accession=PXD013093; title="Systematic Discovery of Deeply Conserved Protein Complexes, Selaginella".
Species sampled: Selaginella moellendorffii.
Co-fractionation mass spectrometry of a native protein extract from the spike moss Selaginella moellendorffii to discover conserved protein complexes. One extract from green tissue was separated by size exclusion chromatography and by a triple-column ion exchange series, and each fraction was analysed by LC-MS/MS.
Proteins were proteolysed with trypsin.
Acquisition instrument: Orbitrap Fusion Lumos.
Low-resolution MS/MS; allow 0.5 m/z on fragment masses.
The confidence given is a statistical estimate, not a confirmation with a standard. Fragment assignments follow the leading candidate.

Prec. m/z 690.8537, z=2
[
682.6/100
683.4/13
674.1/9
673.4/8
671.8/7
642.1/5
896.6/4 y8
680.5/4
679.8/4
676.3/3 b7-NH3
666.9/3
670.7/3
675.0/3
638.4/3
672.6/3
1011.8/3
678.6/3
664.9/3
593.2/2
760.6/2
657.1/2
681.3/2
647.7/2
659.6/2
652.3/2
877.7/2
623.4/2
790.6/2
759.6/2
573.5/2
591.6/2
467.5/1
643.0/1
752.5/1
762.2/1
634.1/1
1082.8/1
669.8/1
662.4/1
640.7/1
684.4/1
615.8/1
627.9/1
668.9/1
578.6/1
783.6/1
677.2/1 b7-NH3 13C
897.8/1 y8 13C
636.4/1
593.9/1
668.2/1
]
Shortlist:
1. QAVADHANNLATR (prob. 90%)
Modifications: none | Elemental formula: C56H93N21O20 | Error: +1.6 ppm | Matched intensity: 4% | Backbone bonds with an ion: 1 of 12 | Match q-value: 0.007